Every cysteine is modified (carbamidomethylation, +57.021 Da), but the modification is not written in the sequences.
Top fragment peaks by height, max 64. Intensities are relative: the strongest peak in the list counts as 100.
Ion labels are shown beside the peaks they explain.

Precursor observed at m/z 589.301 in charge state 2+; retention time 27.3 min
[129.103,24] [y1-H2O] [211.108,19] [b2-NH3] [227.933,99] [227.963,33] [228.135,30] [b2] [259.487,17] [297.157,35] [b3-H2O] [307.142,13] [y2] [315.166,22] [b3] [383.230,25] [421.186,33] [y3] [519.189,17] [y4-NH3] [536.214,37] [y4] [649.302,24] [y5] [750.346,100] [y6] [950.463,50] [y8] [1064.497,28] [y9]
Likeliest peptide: INSITIDNCK [near certain, 99%]
Mods: only the fixed ones
Chemical formula: C48H84N14O18S
Explained intensity: 71%
Cleavages seen: 8 of 9
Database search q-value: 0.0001
Order taken from the database: C9-K10

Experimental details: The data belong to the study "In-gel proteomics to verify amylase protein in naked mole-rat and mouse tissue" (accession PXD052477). Species listed for the study: Mus musculus and Heterocephalus glaber. The study asks how naked mole-rat hearts handle glycogen under anoxia and whether amylase protein is present in naked mole-rat and mouse organs. Heart, liver and brain homogenates from both species were separated by SDS-PAGE, and bands in the expected amylase size ranges were excised and analysed by proteomics to verify amylase. Sample conditions: extract: in-gel tryptic digest. The sample was digested using trypsin. Tandem mass spectra were obtained on Orbitrap Exploris 480 by means of HCD fragmentation.